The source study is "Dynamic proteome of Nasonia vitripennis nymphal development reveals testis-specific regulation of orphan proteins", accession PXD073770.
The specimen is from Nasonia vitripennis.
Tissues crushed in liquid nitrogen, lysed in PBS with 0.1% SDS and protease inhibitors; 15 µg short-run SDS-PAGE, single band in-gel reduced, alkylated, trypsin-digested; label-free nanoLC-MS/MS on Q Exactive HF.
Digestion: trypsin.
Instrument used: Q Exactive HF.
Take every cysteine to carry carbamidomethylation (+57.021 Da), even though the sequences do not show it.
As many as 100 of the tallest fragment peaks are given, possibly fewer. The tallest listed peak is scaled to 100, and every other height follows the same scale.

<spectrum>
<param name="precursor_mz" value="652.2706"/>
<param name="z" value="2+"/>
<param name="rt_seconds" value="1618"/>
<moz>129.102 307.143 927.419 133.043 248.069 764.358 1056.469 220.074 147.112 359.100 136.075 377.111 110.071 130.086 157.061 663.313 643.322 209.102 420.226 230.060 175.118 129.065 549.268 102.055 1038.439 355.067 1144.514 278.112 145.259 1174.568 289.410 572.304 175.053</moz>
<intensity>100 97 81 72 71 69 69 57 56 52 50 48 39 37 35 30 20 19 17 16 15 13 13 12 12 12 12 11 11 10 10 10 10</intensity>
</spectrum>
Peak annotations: [(147.11, "y1"), (307.14, "y2"), (420.23, "y3"), (549.27, "y4"), (663.31, "y5"), (764.36, "y6"), (927.42, "y7"), (1056.47, "y8"), (248.07, "b2"), (377.11, "b3"), (129.10, "y1-18"), (130.09, "y1-17"), (230.06, "b2-18"), (359.10, "b3-18"), (133.04, "a1"), (220.07, "a2"), (102.06, "immonium E"), (136.08, "immonium Y")]
ID: CSEYTNEICK 0.99
Elemental formula: C52H82N14O21S2; Share of listed intensity explained: 80%; Bonds covered: 8 of 9; Order taken from the database: C1-S2